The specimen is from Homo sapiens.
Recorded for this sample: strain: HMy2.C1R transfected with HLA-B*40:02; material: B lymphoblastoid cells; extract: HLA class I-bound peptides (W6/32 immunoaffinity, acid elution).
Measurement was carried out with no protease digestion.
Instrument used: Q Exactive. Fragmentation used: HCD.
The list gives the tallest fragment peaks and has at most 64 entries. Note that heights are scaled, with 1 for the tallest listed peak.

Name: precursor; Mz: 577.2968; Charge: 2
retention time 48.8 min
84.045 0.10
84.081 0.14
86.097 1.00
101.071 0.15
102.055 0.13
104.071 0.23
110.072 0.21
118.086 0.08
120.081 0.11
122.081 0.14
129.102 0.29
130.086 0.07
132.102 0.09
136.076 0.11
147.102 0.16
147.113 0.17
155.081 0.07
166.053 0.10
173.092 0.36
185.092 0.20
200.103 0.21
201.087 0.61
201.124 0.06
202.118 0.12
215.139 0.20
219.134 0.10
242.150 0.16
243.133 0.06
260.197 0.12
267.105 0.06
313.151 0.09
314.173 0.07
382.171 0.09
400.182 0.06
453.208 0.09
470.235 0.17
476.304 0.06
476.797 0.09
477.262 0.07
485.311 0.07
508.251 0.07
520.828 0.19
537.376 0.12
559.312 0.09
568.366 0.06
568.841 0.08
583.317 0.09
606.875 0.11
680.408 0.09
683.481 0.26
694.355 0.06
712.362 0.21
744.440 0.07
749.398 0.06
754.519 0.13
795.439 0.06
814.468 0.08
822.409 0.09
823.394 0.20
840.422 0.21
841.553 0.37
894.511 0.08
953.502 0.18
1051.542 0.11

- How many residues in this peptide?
  10 amino acid residues.

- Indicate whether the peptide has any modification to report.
  No, there is none to report.

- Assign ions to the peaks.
  y1 +V 118.09; y4 +HQS 470.24; y5 +L 583.32; y6 +E 712.36; y7 +Q 840.42; y8 +I 953.50; b2 +AE 201.09; b3 +I 314.17; y4-NH3 453.21; y6-H2O 694.36; y7-H2O 822.41; y7-NH3 823.39; a2 173.09; internal QELH 508.25; immonium E-H2O 84.05; immonium L/I 86.10; immonium Q 101.07; immonium E 102.06; immonium H 110.07

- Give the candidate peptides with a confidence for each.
  AEIQELHQSV
Posterior probability: 99%
Competing matches: none in contention